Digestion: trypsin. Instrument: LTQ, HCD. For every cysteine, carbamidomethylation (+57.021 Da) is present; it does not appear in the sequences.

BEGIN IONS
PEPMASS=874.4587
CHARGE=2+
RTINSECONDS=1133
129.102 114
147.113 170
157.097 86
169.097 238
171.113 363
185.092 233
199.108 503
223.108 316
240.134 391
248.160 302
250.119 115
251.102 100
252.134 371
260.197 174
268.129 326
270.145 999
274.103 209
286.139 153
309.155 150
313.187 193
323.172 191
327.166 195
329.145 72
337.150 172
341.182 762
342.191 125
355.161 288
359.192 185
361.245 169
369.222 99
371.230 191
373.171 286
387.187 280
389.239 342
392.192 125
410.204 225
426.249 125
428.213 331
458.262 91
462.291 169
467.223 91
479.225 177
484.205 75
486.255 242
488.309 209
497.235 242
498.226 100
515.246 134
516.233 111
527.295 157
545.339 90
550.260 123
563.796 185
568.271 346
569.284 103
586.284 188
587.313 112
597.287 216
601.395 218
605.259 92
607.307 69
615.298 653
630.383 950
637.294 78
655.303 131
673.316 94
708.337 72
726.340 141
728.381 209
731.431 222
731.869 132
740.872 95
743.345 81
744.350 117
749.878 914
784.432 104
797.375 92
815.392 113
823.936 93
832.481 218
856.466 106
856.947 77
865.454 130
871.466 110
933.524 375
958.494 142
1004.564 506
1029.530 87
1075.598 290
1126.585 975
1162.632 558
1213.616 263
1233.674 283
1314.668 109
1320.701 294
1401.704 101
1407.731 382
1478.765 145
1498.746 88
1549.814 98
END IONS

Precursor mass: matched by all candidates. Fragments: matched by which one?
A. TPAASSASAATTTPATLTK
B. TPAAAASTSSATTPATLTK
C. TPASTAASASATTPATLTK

Option A. b and y ions matched to peaks: 26 for A, 14 for B and 12 for C.

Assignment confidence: 0.99
Fragment ions: y1-H2O = 129.102, y1 = 147.113, int(PA) = 169.097, a2 = 171.113, b2 = 199.108, int(PAA) = 240.134, y2 = 248.160, b3-H2O = 252.134, b3 = 270.145, a4 = 313.187, b4-H2O = 323.172, int(PAAS) = 327.166, b4 = 341.182, y3 = 361.245, b5-H2O = 410.204, b5 = 428.213, y9-H2O^2 = 458.262, y4 = 462.291, b6-H2O = 497.235, b6 = 515.246, b7-H2O = 568.271, b7 = 586.284, y6 = 630.383, b8-H2O = 655.303, b8 = 673.316, b9-H2O = 726.340, y7 = 731.431, b9 = 744.350, b10-H2O = 797.375, b10 = 815.392, y18^2 = 823.936, y8 = 832.481, prec-H2O^2 = 865.454, y9 = 933.524, y10 = 1004.564, y11 = 1075.598, y12 = 1162.632, y13 = 1233.674, y14 = 1320.701, y15 = 1407.731, y16 = 1478.765, y17 = 1549.814